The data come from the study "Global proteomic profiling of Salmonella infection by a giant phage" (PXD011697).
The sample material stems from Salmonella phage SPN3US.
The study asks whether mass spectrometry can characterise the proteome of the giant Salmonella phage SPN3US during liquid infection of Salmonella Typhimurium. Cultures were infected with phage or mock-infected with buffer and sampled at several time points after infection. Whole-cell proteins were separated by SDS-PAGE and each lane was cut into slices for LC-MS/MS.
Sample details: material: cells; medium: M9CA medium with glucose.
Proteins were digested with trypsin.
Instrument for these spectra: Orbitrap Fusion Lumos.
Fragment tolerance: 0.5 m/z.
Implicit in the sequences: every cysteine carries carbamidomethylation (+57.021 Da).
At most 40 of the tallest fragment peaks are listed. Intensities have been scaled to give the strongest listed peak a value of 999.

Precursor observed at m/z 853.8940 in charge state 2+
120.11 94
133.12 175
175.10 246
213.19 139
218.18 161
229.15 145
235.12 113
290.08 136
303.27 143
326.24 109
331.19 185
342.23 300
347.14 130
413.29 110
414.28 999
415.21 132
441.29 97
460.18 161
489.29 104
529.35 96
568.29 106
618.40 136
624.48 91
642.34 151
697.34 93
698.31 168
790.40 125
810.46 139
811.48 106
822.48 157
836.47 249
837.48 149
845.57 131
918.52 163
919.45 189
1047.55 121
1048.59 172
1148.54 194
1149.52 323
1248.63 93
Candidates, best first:
#1 M(+15.99)SFSDANKIEYTER - 90%
Formula: C72H111N19O27S
Calculated mass: 1705.7618 Da
Intensity explained: 12%
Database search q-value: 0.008
Protein match: Putative virion structural protein 8 (SPN3US_0081, G5DEH4)
Protein's organism: Salmonella phage
Marked peaks: y1 = 175.10, b2 = 235.12, a4 = 441.29, y4 = 568.29, y5 = 697.34, y6 = 810.46